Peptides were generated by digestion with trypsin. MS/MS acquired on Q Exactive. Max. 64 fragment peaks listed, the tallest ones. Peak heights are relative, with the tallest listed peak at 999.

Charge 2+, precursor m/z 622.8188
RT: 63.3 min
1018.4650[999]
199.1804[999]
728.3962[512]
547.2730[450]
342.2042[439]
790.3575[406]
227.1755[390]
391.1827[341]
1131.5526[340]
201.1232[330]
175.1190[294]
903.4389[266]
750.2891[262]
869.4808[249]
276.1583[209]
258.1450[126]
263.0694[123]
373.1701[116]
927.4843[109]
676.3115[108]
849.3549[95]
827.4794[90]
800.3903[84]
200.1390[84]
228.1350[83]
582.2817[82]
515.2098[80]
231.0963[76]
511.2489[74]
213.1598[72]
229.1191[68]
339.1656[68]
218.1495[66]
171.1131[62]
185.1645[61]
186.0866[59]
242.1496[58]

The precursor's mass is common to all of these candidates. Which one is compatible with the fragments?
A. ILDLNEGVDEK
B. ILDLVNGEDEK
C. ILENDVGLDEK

The answer is A, ILDLNEGVDEK. b and y ions matched: 10 for A, 8 for B and 5 for C.

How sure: probable, 90%
Peak labels:
276.1583 y2+
391.1827 y3+
547.2730 y5+
676.3115 y6+
790.3575 y7+
903.4389 y8+
1018.4650 y9+
1131.5526 y10+
227.1755 b2+
342.2042 b3+
258.1450 y2-H2O+
373.1701 y3-H2O+
199.1804 a2+
200.1390 int. LN-CO
201.1232 int. LD-CO
228.1350 int. LN
229.1191 int. LD